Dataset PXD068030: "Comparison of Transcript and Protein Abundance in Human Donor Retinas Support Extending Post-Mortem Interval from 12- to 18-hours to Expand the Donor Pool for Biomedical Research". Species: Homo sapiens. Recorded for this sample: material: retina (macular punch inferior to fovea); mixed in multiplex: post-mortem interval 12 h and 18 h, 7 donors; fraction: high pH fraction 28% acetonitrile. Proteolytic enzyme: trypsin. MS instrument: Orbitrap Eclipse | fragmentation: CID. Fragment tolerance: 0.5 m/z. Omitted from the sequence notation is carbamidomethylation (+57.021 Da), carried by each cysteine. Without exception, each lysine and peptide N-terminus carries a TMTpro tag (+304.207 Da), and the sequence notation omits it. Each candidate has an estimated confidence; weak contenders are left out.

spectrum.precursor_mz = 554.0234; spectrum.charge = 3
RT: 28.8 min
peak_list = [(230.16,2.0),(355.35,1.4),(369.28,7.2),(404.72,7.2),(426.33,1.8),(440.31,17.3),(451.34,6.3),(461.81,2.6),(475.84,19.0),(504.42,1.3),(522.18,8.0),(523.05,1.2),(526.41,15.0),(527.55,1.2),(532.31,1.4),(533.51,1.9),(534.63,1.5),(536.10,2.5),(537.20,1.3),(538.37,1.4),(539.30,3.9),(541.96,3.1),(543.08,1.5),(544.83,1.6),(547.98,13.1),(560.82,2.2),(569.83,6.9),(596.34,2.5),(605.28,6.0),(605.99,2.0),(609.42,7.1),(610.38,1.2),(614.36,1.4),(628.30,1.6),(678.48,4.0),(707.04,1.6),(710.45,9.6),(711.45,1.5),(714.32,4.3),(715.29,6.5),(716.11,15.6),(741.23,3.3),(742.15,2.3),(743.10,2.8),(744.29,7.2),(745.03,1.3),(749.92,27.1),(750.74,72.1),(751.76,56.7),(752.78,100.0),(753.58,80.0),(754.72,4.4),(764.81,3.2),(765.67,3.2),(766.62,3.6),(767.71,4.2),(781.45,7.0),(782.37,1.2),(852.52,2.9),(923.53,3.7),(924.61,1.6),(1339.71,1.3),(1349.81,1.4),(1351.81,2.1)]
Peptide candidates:
#1 KAAATSAK, 99%
Calculated monoisotopic mass: 1659.0501 Da
Explained intensity: 25%
From protein: Nucleolin (NCL, P19338)
Residues: 55-62
Taxon: Homo sapiens
Precursor neutral mass: 1659.048 Da
Residues the ladder does not order: none
Fragment ions: y(1)+ 451.34; y(2)+ 522.18; y(3)+ 609.42; y(4)+ 710.45; y(5)+ 781.45; y(6)+ 852.52; y(7)+ 923.53; b(1)++ 369.28; b(2)++ 404.72; b(3)++ 440.31; b(4)++ 475.84; b(5)++ 526.41; b(6)++ 569.83; b(7)++ 605.28; b(6)-H2O++ 560.82; b(7)-H2O++ 596.34; precursor-H2O+++ 547.98; y(2)+ isotope 523.05; y(3)+ isotope 610.38; y(4)+ isotope 711.45; y(5)+ isotope 782.37; y(7)+ isotope 924.61